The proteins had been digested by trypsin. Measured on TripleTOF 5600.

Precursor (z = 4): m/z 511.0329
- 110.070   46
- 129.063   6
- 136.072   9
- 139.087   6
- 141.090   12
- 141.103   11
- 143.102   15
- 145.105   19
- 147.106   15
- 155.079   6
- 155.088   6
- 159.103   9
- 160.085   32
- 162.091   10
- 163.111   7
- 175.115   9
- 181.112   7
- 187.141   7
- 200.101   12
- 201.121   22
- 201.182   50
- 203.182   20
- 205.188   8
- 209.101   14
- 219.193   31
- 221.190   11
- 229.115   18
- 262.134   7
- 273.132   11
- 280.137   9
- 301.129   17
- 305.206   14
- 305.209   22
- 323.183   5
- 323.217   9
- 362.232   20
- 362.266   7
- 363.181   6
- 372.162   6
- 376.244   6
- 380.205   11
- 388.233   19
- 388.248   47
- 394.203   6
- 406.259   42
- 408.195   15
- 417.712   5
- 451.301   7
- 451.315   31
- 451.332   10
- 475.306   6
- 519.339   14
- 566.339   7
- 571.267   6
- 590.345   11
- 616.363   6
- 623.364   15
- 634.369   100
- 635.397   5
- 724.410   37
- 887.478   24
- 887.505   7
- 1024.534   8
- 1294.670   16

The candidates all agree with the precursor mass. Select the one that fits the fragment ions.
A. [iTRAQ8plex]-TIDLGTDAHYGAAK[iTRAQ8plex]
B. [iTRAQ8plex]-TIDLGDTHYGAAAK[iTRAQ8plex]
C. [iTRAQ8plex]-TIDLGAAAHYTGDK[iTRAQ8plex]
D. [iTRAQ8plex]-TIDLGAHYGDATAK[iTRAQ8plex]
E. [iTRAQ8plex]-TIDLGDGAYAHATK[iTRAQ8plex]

[iTRAQ8plex]-TIDLGAAAHYTGDK[iTRAQ8plex], labeled C. b and y ions matched: 5 for A, 5 for B, 10 for C, 5 for D and 5 for E.

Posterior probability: 0.99
Fragment matches:
* 110.070 = immonium H
* 200.101 = int(GAA)
* 280.137 = int(AAH)
* 406.259 = b1
* 451.315 = y1
* 519.339 = b2
* 566.339 = y2
* 616.363 = b3-H2O
* 623.364 = y3
* 634.369 = b3
* 724.410 = y4
* 887.478 = y5
* 1024.534 = y6
* 1294.670 = y10